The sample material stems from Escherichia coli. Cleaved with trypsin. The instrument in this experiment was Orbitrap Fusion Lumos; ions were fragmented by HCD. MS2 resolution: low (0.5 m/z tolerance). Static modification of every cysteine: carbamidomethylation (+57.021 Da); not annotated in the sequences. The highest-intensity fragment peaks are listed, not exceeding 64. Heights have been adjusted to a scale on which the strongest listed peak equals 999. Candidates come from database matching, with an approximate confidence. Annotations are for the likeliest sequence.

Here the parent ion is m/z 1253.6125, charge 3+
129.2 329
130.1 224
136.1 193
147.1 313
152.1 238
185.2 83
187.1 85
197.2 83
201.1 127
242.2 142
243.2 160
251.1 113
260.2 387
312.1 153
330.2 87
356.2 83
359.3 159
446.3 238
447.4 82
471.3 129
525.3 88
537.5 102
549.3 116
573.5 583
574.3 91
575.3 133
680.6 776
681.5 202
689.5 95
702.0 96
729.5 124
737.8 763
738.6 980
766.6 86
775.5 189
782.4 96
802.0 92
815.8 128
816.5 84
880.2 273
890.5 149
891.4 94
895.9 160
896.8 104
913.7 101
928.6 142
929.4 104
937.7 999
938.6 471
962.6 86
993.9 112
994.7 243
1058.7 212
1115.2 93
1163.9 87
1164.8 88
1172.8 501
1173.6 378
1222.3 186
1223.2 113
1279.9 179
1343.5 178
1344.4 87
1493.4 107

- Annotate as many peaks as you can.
  m/z 147.1: y1 +K
m/z 260.2: y2 +L
m/z 359.3: y3 +V
m/z 446.3: y4 +S
m/z 575.3: y5 +E
m/z 775.5: y7 +SL
m/z 890.5: y8 +D
m/z 549.3: b4
m/z 573.5: b9++
m/z 680.6: b11++ +VD
m/z 737.8: b12++ +D
m/z 766.6: b13++ +G
m/z 815.8: b14++ +V
m/z 880.2: b15++ +Q
m/z 937.7: b16++ +D
m/z 993.9: b17++ +I
m/z 1172.8: b20++ +QND
m/z 782.4: b20+++
m/z 1222.3: b21++ +V
m/z 1343.5: b23++ +NQ
m/z 895.9: b23+++
m/z 129.2: y1-H2O
m/z 242.2: y2-H2O
m/z 243.2: y2-NH3
m/z 928.6: b16-H2O++
m/z 251.1: a2
m/z 447.4: y4 isotope
m/z 891.4: y8 isotope

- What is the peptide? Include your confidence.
  MFNRPNRNDVDDGVQDIQNDVNQLADSLESVLK
Match probability: 99%

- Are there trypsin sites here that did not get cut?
  1: after R7.

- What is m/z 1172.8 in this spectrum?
  Peak m/z 1172.8 -> b20++: the first 20 residues (MFNRPNRNDVDDGVQDIQND), charge 2+.

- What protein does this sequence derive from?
  Uncharacterized protein YgaM (ygaM, P0ADQ9), residues 1 to 33.